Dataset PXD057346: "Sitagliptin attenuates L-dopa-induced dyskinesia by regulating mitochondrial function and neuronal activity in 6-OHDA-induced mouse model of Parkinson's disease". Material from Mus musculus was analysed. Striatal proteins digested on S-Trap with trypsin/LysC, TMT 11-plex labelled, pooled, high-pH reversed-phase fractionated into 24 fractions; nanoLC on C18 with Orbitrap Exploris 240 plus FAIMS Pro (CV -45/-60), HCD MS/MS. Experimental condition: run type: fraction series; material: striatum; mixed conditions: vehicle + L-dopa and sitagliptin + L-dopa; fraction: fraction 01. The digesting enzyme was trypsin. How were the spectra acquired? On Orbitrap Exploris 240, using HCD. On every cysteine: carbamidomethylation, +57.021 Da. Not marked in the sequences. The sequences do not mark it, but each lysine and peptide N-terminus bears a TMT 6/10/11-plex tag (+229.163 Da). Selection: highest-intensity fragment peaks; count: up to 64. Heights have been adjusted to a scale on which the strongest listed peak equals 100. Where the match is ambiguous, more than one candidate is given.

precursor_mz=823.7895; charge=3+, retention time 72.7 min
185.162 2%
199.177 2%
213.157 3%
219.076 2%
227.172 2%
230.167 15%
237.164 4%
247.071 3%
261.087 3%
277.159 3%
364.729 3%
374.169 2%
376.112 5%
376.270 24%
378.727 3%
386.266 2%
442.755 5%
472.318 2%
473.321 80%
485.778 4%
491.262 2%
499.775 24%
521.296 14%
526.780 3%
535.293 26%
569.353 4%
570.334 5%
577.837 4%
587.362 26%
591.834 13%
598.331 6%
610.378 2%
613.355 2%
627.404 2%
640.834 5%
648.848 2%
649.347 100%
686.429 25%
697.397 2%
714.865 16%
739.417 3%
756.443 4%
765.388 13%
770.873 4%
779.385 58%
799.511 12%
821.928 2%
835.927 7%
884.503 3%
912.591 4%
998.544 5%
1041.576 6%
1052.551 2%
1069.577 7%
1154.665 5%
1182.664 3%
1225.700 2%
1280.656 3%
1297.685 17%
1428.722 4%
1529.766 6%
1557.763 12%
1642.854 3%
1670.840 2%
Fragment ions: 185.162 is internal-IV-CO; 199.177 is internal-II-CO; 213.157 is internal-IV; 219.076 is internal-DM-CO; 227.172 is internal-II; 230.167 is cleaved tag; 237.164 is y2^2; 247.071 is internal-DM; 261.087 is internal-ME; 374.169 is internal-MEI; 376.112 is internal-DME; 376.270 is y1; 378.727 is b4^2; 386.266 is b1; 442.755 is b5^2; 473.321 is y2; 491.262 is b6-NH3^2; 499.775 is b6^2; 526.780 is b7-NH3^2; 535.293 is b7^2; 569.353 is y3-H2O; 570.334 is y3-NH3; 577.837 is y8-H2O^2; 587.362 is y3; 591.834 is b8^2; 610.378 is b3-NH3; 627.404 is b3; 640.834 is b9-NH3^2; 649.347 is b9^2; 686.429 is y4; 714.865 is b10^2; 739.417 is b4-NH3; 756.443 is b4; 770.873 is b11-NH3^2; 779.385 is b11^2; 799.511 is y5; 835.927 is b12^2; 884.503 is b5; 912.591 is y6; 998.544 is b6; 1052.551 is b7-NH3; 1069.577 is b7; 1154.665 is y8-H2O; 1182.664 is b8; 1280.656 is b9-NH3; 1297.685 is b9; 1428.722 is b10; 1529.766 is a11; 1557.763 is b11; 1642.854 is a12; 1670.840 is b12
Proposed peptides: {"RLQEQNAIDMEIIVNPK": "99%"}
Modifications: only the fixed ones; Share of listed intensity explained: 90%; Cleavages seen: 15 of 16; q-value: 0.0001; Source protein: UTP--glucose-1-phosphate uridylyltransferase (Ugp2, Q91ZJ5); Protein positions: 341-357; Organism: Mus musculus; Stretches of unproven order: L2-Q3